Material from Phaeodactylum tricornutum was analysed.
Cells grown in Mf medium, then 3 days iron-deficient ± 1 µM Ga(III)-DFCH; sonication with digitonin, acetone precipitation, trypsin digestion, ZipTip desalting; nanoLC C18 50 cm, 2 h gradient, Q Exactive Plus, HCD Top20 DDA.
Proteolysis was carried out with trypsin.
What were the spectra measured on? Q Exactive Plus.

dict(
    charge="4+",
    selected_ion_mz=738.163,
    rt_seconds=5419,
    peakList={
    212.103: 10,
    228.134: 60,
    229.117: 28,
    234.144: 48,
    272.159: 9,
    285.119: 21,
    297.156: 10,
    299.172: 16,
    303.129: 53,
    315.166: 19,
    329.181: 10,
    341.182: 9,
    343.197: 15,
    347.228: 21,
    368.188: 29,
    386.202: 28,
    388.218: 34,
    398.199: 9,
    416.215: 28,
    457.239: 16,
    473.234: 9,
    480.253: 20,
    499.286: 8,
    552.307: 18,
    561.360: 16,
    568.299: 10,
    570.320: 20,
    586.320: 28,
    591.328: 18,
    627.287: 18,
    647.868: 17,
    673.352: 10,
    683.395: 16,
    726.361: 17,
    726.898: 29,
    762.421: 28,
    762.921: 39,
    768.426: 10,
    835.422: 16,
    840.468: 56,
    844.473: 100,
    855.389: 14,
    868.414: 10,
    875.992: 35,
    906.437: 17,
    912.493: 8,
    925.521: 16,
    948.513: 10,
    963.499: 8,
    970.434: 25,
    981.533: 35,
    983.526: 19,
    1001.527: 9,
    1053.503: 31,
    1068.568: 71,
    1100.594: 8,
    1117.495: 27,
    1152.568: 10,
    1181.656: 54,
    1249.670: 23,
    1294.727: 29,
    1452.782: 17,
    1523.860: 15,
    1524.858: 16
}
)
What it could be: {"STNIGISLASGVVAGVASAIISHPADTLLSK": "99%"}
Modifications: none; Molecular formula: C129H221N35O43; Theoretical neutral mass: 2948.6183 Da; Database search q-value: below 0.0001; From protein: Mitochondrial phosphate carrier protein (PTTT1_LOCUS47326, A0A8J9SF90); Species: Phaeodactylum tricornutum
Peak assignments: 228.134 = int NI, 234.144 = y2, 272.159 = int SLA, 285.119 = b3-H2O, 299.172 = int AGVA, 303.129 = b3, 315.166 = int ASGV, 329.181 = int TNI, 343.197 = int SGVV, 347.228 = y3, 386.202 = int TNIG, 388.218 = a4, 398.199 = b4-H2O, 416.215 = b4, 473.234 = b5, 561.360 = y5, 568.299 = b6-H2O, 586.320 = b6, 591.328 = y11²⁺, 647.868 = y12²⁺, 673.352 = b7, 683.395 = y13²⁺, 726.898 = y14²⁺, 762.421 = y15²⁺, 762.921 = y15²⁺ isotope, 768.426 = b8-H2O, 840.468 = y17²⁺, 844.473 = y8, 875.992 = y18²⁺, 925.521 = y19²⁺, 981.533 = y9, 983.526 = b11-H2O, 1001.527 = b11, 1068.568 = y10, 1100.594 = b12, 1181.656 = y11, 1294.727 = y12, 1452.782 = y14, 1523.860 = y15, 1524.858 = y15 isotope
Likely co-fragmented peptide: DLATENGALLVFDEVM[Oxidation]TGFR (3+), giving 229.117 = b2, 480.253 = y4, 627.287 = y5, 726.361 = y6, 970.434 = y8, 1117.495 = y9